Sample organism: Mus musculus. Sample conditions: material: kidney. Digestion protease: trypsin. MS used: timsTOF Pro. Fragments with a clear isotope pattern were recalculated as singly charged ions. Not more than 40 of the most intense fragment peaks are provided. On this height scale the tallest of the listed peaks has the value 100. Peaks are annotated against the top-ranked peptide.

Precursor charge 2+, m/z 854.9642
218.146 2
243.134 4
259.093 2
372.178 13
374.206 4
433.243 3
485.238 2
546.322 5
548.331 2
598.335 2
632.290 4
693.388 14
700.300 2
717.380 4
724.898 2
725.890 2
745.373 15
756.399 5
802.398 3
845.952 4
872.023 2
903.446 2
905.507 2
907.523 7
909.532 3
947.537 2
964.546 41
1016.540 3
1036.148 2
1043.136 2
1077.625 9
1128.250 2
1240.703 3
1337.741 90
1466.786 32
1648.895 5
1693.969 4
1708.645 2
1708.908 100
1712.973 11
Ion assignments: y2 (218.146), y4 (433.243), y5 (546.322), y6 (693.388), y7 (907.523), y8 (964.546), y9 (1077.625), y10 (1240.703), y11 (1337.741), y12 (1466.786), b2 (243.134), b3 (372.178), b5 (632.290), b6 (745.373), b7 (802.398), b8 (1016.540), y12-18(2+) (724.898), a6 (717.380), precursor-18(2+) (845.952), precursor (1708.908), internal EE (259.093), internal PYL (374.206)
ID: LEEPYLGK[+86.0368]FLNTAK
How sure: 90%
Close rivals: n/a
Elemental formula: C80H125N17O24; Calculated mass: 1707.9083 Da; Share of listed intensity explained: 88%; Bond coverage: 10 of 13; Source protein: Complement C3 (C3, P01027); Location: 1202-1215; Protein's organism: Mus musculus; Precursor neutral mass: 1707.914 Da; Residues the ladder does not order: L1-E2, N11-T12, A13-K14